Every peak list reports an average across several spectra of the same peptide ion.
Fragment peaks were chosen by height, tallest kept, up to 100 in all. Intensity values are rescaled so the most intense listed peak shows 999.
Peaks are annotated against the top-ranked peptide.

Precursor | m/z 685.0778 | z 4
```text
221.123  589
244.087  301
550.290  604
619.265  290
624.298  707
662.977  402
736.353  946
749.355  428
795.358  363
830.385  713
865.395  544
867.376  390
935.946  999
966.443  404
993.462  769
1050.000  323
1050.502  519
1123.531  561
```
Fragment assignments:
y4: 550.290
y6 +GE: 736.353
y7 +E: 865.395
y8 +T: 966.443
y13^2: 795.358
y16^2 +PLA: 935.946
y16^3: 624.298
y17^2 +D: 993.462
y18^2 +L: 1050.000
y19^2 +F: 1123.531
y19^3: 749.355
y21^3 +NE: 830.385
b7: 867.376
a2: 221.123
internal NE: 244.087
y18^2 iso1: 1050.502
Best match: TFNEFLDPLAHTHFTTEGEVEFR
Confidence: 90%
Modified residues: none
Chemical formula: C125H177N31O39
Matched intensity: 93%
Bonds covered: 10 of 22
Order taken from the database: T1-F2, N3-E4, P8-A10, H11-T15, G18-E19, V20-R23

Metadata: The biological material was derived from Zea mays. The technique used to fragment the peptides was CID.